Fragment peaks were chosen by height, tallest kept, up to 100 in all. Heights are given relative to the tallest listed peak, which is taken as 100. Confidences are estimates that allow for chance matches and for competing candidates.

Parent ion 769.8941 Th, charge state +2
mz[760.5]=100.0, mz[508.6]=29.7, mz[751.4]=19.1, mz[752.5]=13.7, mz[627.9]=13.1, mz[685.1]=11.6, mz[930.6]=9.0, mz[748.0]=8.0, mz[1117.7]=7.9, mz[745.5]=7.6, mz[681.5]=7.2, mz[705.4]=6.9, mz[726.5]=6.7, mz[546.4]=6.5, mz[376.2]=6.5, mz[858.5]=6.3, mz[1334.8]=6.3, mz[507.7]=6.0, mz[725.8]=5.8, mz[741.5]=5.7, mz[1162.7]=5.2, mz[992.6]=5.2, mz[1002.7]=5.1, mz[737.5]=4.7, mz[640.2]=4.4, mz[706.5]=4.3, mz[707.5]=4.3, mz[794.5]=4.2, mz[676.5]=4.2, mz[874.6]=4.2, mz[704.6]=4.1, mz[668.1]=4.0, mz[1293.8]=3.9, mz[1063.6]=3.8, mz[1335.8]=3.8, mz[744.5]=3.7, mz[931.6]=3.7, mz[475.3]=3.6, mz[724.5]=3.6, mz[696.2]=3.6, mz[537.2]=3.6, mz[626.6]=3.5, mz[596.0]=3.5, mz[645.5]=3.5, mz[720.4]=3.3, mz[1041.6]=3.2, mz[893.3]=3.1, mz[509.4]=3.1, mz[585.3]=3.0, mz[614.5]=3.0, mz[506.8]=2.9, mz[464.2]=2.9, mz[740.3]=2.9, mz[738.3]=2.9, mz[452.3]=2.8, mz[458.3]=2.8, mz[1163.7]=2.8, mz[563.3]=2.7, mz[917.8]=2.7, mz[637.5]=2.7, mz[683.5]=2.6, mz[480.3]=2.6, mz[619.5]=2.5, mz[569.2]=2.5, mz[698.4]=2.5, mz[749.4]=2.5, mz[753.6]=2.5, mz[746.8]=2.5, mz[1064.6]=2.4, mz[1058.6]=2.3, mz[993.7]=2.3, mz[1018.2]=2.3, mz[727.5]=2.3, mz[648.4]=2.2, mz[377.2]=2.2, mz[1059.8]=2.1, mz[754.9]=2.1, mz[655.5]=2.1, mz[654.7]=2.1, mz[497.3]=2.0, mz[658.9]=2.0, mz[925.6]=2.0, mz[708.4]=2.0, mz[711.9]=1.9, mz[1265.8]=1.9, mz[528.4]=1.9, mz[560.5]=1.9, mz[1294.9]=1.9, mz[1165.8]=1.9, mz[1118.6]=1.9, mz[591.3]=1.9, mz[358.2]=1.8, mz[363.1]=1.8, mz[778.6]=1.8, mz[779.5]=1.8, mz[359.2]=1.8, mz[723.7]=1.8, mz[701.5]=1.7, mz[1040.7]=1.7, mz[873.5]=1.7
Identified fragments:
| m/z | ion |
|---|---|
| 760.5 | parent-H2O++ |
| 627.9 | y11++ |
| 685.1 | y12++ |
| 1117.7 | y10 |
| 745.5 | y7 |
| 1002.7 | y9 |
| 794.5 | b7 |
| 874.6 | y8 |
| 1063.6 | b10-H2O |
| 537.2 | b5 |
| 614.5 | y6 |
| 458.3 | y4 |
| 648.4 | b6-NH3 |
| 925.6 | b8 |
| 1118.6 | y10 isotope |
Ranking:
* VANHDQEMGVAIVR (confident, 99%)
Molecular formula: C64H107N21O21S
Calculated monoisotopic mass: 1537.7671 Da
Matched intensity: 34%
Cleavages seen: 8 of 13
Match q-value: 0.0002
Protein: Chaperonin GroEL (groEL, A0A1E7YW66)
Protein positions: 431-444

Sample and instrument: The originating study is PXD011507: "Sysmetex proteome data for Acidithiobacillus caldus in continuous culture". Taxon: Acidithiobacillus caldus. Conditions of this sample: strain: DSM 8584; genome: GCF_000175575.2; setting: axenic continuous culture, 38 °C; medium: Mackintosh basal salt medium with 5 mM potassium tetrathionate, pH 2.0. The proteins were cleaved with trypsin. Fragmentation was carried out by CID, with LTQ Orbitrap Elite as the instrument. Fragment tolerance: 0.5 m/z.